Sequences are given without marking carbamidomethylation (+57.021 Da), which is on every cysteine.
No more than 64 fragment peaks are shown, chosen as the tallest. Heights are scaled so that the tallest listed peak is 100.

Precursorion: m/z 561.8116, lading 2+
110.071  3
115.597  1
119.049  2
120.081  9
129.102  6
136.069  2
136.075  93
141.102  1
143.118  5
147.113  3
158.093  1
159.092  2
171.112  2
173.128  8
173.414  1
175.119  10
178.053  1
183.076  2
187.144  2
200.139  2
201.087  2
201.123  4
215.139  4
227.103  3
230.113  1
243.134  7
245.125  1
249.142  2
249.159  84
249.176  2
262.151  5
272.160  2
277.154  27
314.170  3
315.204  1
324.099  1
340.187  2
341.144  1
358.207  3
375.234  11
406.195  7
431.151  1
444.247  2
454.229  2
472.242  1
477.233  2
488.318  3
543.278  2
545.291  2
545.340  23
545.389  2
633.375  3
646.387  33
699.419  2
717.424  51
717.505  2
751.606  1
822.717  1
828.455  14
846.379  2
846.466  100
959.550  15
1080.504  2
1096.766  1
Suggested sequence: YLEATGIISR
Reliability: 99%
Mods: none; Elemental formula: C50H83N13O16; Monoisotopic mass: 1121.6081 Da; Precursor error: +0.5 ppm; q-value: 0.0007; Observed mass: 1121.609 Da
Peak labels:
846.466 y8
136.075 Imm-Y
249.159 a2
717.424 y7
646.387 y6
277.154 b2
545.340 y5
959.550 y9
828.455 y8-H2O
375.234 y3
175.119 y1
173.128 int(IS-CO)
243.134 int(LE)
406.195 b3
143.118 int(GI-CO)
262.151 y2
215.139 int(LE-CO)
201.123 int(IS)
488.318 y4
314.170 int(LEA)
358.207 y3-NH3
699.419 y7-H2O
183.076 int(EA-H2O)
201.087 int(EA)
171.112 int(GI)
272.160 int(TGI)
477.233 b4
245.125 y2-NH3
158.093 y1-NH3
230.113 int(ATG)

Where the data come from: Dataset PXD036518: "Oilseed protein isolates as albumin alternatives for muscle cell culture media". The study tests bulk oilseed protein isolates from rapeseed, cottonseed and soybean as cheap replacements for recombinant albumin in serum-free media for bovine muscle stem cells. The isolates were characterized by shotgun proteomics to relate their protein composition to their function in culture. Experimental condition: organism: Brassica napus; material: rapeseed protein isolate; extract: alkaline extraction, acid precipitation, soluble at pH 7.2, ultrafiltration 3 kDa. Digestion: trypsin. Fragment spectra were generated by HCD and measured on Orbitrap Exploris 480.